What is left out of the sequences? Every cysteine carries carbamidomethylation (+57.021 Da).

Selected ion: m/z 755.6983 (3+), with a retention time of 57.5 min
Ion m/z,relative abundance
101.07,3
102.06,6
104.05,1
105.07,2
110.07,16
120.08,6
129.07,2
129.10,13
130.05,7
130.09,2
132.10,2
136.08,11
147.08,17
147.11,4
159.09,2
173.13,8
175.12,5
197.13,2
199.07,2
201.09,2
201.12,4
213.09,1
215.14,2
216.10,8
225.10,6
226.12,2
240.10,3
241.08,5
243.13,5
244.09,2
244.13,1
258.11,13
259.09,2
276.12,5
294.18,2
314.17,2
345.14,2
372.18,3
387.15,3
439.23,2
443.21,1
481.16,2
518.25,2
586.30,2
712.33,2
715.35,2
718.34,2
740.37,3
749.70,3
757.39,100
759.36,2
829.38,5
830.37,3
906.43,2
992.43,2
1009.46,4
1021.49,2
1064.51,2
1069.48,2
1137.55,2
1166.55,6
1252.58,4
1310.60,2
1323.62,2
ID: HSTIFENLAN[+0.9840]KADRDQYEL (prob. 98%)
Elemental formula: C98H149N27O35; Theoretical neutral mass: 2264.0709 Da; Bonds covered: 11 of 18; From protein: Serotransferrin (TF, P02787); Protein positions: 226-244; Protein's organism: Homo sapiens; Measured neutral mass: 2264.073 Da
Interpreted peaks:
  101.07 immonium Q
  102.06 immonium E
  110.07 immonium H
  120.08 immonium F
  132.10 y1
  136.08 immonium Y
  225.10 b2
  243.13 y2-H2O
  439.23 b4
  586.30 b5
  715.35 b6
  749.70 p-H2O^3
  829.38 b7
  992.43 y8-NH3
  1009.46 y8
  1064.51 y18^2
  1137.55 y9
  1252.58 y10
  1323.62 y11

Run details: Sample organism: Homo sapiens. The sample: material: ejaculated spermatozoa. For these spectra the fragmentation method was HCD.